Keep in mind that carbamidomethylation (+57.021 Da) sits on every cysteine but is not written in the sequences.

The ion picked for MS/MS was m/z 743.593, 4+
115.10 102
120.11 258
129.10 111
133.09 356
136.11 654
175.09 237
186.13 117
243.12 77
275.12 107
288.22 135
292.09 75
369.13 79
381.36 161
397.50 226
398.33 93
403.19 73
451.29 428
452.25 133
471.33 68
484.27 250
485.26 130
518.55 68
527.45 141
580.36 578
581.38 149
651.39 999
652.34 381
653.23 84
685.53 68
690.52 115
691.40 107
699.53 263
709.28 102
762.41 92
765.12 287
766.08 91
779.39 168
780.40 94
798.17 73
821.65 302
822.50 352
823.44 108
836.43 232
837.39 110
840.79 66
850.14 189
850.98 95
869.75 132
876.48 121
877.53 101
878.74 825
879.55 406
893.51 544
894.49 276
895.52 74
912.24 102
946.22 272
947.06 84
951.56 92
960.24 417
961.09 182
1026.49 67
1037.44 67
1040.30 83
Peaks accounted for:
ion	m/z
y(2)	288.22
y(3)	451.29
y(4)	580.36
y(5)	651.39
y(6)	779.39
y(7)	836.43
y(8)	893.51
y(9)++	527.45
b(5)	484.27
b(8)	709.28
b(9)	822.50
b(11)	1026.49
b(14)++	699.53
b(15)++	765.12
b(16)++	821.65
b(17)++	850.14
b(18)++	878.74
b(19)++	960.24
b(20)++	1040.30
y(6)-NH3	762.41
y(8)-NH3	876.48
b(14)-H2O++	690.52
a(4)	369.13
y(1) or a(2)	175.09
imm. F	120.11
imm. Y	136.11
y(3) M+1	452.25
y(6) M+1	780.40
b(9) M+1	823.44
y(7) M+1	837.39
y(8) M+1	894.49
Best match: AMGHSPAGLFGFSHMLGGYCGGQAEYLR
Confidence: near certain
Modifications: only the fixed ones
Cleavages seen: 17 of 27
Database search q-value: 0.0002
From protein: Glutathione-dependent formaldehyde dehydrogenase (HKX05_19815, A0A7Y7QYK4)

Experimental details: Species in the dataset: Rhizobium sp. Leaf68 and Sphingomonas sp. Leaf257. The protease used was trypsin. Peptides were fragmented with HCD and the spectra were recorded on Orbitrap Fusion. The fragment scans are low resolution (about ±0.5 m/z).